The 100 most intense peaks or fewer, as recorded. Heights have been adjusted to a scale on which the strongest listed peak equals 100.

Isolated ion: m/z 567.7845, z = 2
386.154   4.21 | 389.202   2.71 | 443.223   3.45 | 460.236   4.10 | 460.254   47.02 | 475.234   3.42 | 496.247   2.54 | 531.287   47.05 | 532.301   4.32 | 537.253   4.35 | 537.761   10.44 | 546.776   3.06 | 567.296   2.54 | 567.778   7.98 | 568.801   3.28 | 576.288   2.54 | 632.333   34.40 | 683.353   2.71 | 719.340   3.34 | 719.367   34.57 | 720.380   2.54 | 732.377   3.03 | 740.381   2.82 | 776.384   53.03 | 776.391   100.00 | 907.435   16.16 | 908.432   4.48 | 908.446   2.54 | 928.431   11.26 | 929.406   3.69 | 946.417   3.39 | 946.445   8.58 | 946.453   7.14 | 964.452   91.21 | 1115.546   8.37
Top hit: AVGMGSTAPTSR
Estimated probability: 0.99
Could also be: none close
Modified residues: none
Formula: C45H79N15O17S
Theoretical neutral mass: 1133.5499 Da
Share of listed intensity explained: 72%
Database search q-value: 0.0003
Protein match: Internal (Core) protein (A0A6M4B765)
Neutral mass: 1133.554 Da
Matched peaks: 443.223 is y4-NH3+, 460.254 is y4+, 531.287 is y5+, 567.778 is precursor++, 632.333 is y6+, 719.367 is y7+, 776.391 is y8+, 907.435 is y9+, 908.432 is y9+ 13C, 946.445 is y10-H2O+, 964.452 is y10+

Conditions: The sample was digested using trypsin. Spectra from timsTOF HT.